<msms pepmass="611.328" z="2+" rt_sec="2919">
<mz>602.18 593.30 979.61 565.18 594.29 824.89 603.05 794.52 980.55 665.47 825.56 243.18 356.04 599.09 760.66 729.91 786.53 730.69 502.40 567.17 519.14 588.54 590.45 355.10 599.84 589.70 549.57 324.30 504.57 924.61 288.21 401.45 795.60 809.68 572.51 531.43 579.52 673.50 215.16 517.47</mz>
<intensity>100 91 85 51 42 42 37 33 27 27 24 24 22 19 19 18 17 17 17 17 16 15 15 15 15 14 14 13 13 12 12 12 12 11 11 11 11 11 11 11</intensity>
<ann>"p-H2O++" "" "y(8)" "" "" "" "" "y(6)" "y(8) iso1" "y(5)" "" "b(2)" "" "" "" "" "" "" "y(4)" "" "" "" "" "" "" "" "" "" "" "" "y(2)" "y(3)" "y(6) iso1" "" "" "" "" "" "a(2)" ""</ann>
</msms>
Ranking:
  IEGQEYTILR: 99%
Modified residues: none; Calculated monoisotopic mass: 1220.6401 Da; Matched intensity: 36%; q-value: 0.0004; Observed mass: 1220.641 Da

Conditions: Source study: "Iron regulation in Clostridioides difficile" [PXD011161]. The sample is from Clostridioides difficile 050-P50-2011. Recorded for this sample: material: cells (cytoplasmic proteome); genotype: wild type; treatment: high iron; dose: 15 µM iron; time: exponential growth phase; medium: Clostridium difficile minimal medium (CDMM). Proteins were proteolysed with trypsin. These are CID spectra acquired on LTQ Orbitrap Elite. Fragment m/z values are accurate only to about 0.5.